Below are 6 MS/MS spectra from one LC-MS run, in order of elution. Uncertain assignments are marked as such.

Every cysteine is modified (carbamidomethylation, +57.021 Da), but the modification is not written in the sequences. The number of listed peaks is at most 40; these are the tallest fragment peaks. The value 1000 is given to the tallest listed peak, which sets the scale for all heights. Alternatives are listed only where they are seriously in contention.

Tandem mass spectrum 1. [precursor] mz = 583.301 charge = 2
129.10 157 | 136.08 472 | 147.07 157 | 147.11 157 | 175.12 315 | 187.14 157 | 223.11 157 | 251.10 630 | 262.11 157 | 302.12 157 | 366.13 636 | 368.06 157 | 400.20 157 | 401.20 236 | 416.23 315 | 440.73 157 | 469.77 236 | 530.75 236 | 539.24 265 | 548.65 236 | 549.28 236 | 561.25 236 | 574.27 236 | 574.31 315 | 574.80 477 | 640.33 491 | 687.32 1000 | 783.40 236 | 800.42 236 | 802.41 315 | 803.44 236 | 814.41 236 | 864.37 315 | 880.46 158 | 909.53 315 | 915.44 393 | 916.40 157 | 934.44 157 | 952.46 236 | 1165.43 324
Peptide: unidentified

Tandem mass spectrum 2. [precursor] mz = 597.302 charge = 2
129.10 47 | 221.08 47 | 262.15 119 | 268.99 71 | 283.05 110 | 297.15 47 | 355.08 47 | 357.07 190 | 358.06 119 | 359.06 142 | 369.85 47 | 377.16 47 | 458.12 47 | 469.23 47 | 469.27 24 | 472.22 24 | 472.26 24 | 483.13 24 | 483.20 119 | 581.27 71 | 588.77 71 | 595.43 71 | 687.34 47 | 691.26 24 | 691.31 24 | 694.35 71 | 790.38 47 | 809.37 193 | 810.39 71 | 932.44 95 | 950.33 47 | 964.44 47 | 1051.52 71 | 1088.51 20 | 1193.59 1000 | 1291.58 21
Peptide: AANKDLGFDSR
Chance of being right: 0.85
Marked peaks:
- 262.15: y2
- 581.27: y5
- 694.35: y6
- 809.37: y7
- 932.44: b9
- 1051.52: y9
- 1193.59: parent

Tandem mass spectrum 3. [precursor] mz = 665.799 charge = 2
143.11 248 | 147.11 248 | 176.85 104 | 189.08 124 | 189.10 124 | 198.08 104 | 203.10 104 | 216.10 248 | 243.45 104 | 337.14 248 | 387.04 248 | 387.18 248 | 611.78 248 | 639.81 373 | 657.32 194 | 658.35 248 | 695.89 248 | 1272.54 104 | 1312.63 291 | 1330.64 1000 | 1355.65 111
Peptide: no reliable match

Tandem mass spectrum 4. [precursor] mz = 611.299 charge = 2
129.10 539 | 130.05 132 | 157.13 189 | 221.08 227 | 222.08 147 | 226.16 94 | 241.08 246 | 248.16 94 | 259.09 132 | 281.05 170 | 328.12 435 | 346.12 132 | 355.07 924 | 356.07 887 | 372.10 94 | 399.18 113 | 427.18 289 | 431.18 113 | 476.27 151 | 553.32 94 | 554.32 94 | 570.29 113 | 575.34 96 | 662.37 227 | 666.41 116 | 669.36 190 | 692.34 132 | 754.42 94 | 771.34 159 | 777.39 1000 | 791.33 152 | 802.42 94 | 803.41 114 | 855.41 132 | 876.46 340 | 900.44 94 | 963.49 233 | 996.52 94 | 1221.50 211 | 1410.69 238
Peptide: (ac)-SESVDSVDITK
Chance of being right: 0.98
Marked peaks:
- 129.10: y1-H2O
- 130.05: b1
- 241.08: b2-H2O
- 248.16: y2
- 259.09: b2
- 328.12: b3-H2O
- 346.12: b3
- 427.18: b4-H2O
- 476.27: y4
- 575.34: y5
- 662.37: y6
- 777.39: y7
- 876.46: y8
- 963.49: y9

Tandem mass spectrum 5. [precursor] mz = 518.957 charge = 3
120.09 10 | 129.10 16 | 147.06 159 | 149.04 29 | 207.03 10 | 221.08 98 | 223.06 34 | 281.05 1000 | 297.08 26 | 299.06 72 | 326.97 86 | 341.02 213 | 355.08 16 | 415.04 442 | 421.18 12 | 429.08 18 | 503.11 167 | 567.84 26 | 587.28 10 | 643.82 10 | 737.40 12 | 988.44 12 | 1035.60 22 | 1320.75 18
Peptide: SFWVIGKPIQHSR
Chance of being right: 0.80
Marked peaks:
- 567.84: y10++
- 737.40: y6
- 1035.60: y9
- 1320.75: y11

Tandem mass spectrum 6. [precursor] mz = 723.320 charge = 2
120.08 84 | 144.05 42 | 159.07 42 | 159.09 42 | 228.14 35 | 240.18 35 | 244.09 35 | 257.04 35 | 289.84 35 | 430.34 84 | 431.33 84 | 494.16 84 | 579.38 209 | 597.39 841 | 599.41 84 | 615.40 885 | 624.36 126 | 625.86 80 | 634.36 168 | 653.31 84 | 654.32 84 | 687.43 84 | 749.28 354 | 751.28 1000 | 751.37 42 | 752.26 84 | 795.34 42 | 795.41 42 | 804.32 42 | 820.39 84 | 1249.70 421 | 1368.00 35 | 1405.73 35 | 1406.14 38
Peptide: no reliable match

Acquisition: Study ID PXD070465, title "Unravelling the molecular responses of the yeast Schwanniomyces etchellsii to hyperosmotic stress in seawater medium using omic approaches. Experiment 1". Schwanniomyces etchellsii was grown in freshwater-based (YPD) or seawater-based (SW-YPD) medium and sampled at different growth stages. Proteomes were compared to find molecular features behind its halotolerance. enzyme=trypsin. Instrument used: TripleTOF 6600+.